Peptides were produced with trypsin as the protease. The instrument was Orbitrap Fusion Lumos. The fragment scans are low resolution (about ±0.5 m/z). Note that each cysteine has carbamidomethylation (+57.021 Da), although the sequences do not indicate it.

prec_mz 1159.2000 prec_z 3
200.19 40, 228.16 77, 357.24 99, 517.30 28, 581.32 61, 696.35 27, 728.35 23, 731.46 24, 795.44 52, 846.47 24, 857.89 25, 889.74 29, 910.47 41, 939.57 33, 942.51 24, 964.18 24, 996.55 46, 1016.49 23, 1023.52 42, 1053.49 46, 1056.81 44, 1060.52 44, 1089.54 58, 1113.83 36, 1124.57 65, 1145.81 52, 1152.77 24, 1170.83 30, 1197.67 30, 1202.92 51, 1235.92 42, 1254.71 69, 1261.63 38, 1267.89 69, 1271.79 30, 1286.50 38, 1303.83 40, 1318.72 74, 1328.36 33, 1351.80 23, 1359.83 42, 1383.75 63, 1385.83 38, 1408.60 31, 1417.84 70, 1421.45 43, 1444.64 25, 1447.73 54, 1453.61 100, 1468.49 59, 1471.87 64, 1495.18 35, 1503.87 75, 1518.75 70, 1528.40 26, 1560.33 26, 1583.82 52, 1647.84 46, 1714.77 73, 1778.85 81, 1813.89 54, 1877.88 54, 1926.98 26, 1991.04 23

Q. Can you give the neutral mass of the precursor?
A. The neutral mass is 3474.578 Da, from (m/z − 1.00728) × 3.

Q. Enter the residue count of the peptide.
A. Peptide length = 32 residues.

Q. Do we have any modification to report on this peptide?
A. Yes. What should be reported: oxidation on M31.

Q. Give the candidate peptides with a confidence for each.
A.
1. NLELTADNAEDIADIVMEAEGHTLDVDSATM[+15.9949]R | 0.99

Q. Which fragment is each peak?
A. a(2) = 200.19 | b(2) = 228.16 | b(3) = 357.24 | y(5) = 581.32 | y(6) = 696.35 | y(7) = 795.44 | y(16)^2 = 889.74 | y(8) = 910.47 | y(17)^2 = 939.57 | b(9) = 942.51 | y(9) = 1023.52 | y(19)^2 = 1053.49 | y(10) = 1124.57 | y(21)^2 = 1145.81 | y(22)^2 = 1202.92 | y(11) = 1261.63 | y(23)^2 = 1267.89 | y(12) = 1318.72 | y(26)^2 = 1417.84 | y(13) = 1447.73 | y(27)^2 = 1453.61 | y(28)^2 = 1503.87 | y(14) = 1518.75 | y(29)^2 = 1560.33 | y(15) = 1647.84 | y(16) = 1778.85 | y(17) = 1877.88 | y(18) = 1991.04

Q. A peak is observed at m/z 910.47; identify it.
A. It is y(8) at m/z 910.47: the last 8 residues (DVDSATMR), charge 1+.

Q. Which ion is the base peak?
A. Assignment for m/z 1453.61: y(27)^2, i.e. the last 27 residues (ADNAEDIADIVMEAEGHTLDVDSATMR), charge 2+.

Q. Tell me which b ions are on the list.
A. b2, b3 and b9.